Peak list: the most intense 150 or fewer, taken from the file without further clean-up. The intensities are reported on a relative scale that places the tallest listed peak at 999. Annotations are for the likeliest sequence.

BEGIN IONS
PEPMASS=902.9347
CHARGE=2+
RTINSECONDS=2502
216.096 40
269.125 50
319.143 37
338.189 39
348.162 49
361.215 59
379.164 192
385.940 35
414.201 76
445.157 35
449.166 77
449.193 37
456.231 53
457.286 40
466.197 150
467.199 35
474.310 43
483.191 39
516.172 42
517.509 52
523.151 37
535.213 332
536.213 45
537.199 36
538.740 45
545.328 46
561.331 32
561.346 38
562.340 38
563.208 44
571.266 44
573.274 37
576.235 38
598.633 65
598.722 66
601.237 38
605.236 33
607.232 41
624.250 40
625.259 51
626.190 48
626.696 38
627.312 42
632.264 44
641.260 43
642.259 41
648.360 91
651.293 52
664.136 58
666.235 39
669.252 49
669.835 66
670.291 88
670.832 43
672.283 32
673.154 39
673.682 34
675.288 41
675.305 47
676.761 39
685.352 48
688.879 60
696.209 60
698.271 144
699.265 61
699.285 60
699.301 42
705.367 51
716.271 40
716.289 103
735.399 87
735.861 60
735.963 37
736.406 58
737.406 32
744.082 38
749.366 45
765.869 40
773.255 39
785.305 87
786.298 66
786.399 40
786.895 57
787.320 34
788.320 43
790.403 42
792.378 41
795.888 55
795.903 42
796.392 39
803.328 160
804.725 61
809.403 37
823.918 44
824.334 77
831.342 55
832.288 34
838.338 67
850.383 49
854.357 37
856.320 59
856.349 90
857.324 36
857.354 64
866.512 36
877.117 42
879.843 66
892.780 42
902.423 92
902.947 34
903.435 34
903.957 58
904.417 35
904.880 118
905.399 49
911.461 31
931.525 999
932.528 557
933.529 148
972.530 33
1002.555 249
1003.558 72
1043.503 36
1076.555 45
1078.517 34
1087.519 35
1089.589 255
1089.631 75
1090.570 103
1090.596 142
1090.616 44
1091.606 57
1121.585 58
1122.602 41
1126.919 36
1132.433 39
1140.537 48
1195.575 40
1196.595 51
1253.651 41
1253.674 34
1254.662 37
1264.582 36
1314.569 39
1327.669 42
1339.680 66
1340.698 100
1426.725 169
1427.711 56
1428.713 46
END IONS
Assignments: 361.215 y3 | 474.310 y4 | 561.346 y5 | 648.360 y6 | 735.399 y7 | 931.525 y9 | 1002.555 y10 | 1089.589 y11 | 1339.680 y13 | 1426.725 y14 | 216.096 b2 | 379.164 b3 | 466.197 b4 | 716.289 b6 | 803.328 b7 | 457.286 y4-NH3 | 786.399 y15-H2O(2+) | 786.895 y15-NH3(2+) | 535.213 b5-H2O | 698.271 b6-H2O | 785.305 b7-H2O | 856.349 b8-H2O | 467.199 b4 iso1 | 536.213 b5-H2O iso1 | 736.406 y7 iso1 | 737.406 y7 iso2 | 857.354 b8-H2O iso1 | 932.528 y9 iso1 | 933.529 y9 iso2 | 1003.558 y10 iso1 | 1090.596 y11 iso1 | 1091.606 y11 iso2
Match: [Carbamidomethyl]-SAYSSYSAPVSSSLSVR
Confidence: 0.75

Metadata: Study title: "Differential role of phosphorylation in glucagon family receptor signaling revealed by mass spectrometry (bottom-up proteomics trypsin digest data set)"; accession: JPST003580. The sample under study is from Homo sapiens. Conditions of this sample: strain: FreeStyle 293-F; material: cells; treatment: vehicle (DMSO); time: 10 min. Protein cleavage by trypsin.